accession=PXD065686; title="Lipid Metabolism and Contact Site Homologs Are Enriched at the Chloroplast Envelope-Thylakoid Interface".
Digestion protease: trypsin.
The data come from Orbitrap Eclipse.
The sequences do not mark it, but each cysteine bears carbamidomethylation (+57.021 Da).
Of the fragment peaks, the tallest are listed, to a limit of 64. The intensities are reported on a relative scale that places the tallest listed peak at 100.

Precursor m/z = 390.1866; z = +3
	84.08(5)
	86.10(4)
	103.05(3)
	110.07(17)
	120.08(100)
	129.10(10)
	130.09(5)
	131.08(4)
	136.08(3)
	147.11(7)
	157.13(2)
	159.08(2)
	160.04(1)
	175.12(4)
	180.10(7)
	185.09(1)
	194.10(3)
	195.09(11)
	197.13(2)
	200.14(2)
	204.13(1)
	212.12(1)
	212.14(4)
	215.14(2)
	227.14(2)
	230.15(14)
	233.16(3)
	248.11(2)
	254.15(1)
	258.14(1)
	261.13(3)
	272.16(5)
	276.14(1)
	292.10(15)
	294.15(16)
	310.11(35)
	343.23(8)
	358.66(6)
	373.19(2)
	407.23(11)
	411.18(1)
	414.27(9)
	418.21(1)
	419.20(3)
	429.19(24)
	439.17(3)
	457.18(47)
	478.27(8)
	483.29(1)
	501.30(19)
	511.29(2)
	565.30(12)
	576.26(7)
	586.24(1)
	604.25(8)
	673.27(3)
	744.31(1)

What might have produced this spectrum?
{"HGDFFSALM(ox)K": 0.99}

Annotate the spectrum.
84.08 imm(K-17), 86.10 imm(L/I), 110.07 imm(H), 120.08 imm(F), 129.10 y1-18, 130.09 y1-17, 131.08 int(SA-28), 147.11 y1, 159.08 int(SA), 195.09 b2, 230.15 y2-64, 254.15 int(SAL-18), 261.13 int(LM(ox)), 272.16 int(SAL), 276.14 y2-18, 292.10 b3-18, 294.15 y2, 310.11 b3, 343.23 y3-64, 407.23 y3, 414.27 y4-64, 419.20 int(SALM(ox)), 429.19 a4, 439.17 b4-18, 457.18 b4, 478.27 y4, 501.30 y5-64, 565.30 y5, 576.26 a5, 586.24 b5-18, 604.25 b5, 673.27 b6-18, 744.31 b7-18

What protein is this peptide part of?
magnesium-protoporphyrin IX monomethyl ester (oxidative) cyclase (KIW84_032779, A0A9D4XUV2, Pisum sativum), residues 254 to 263.

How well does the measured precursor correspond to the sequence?
The error is -0.3 ppm relative to the theoretical m/z of 390.1867.